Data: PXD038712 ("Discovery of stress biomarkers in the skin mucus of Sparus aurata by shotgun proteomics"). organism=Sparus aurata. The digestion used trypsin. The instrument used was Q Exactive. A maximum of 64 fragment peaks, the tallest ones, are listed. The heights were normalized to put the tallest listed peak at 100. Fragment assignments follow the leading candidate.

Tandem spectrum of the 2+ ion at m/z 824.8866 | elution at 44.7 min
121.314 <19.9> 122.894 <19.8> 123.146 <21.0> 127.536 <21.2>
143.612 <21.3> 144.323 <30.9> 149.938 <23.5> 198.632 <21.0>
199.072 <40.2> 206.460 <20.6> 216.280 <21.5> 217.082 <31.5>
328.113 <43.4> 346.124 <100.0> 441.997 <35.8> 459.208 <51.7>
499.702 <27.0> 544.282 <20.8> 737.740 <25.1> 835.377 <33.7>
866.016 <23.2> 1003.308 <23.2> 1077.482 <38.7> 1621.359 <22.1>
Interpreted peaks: 835.377 y8; 1077.482 y10; 217.082 b2; 346.124 b3; 459.208 b4; 199.072 b2-H2O; 328.113 b3-H2O
Sequences that fit:
1. DTELINQSESNDVGK	90%
Monoisotopic mass: 1647.7588 Da | Intensity explained: 46% | Cleavages seen: 5 of 14 | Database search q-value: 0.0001 | Protein match: Beta/gamma crystallin 'Greek key' domain-containing protein (A0A671WJC7) | Organism: Sparus aurata | Neutral mass: 1647.759 Da | Order not shown by the fragments: D1-T2, N6-Q7, S8-K15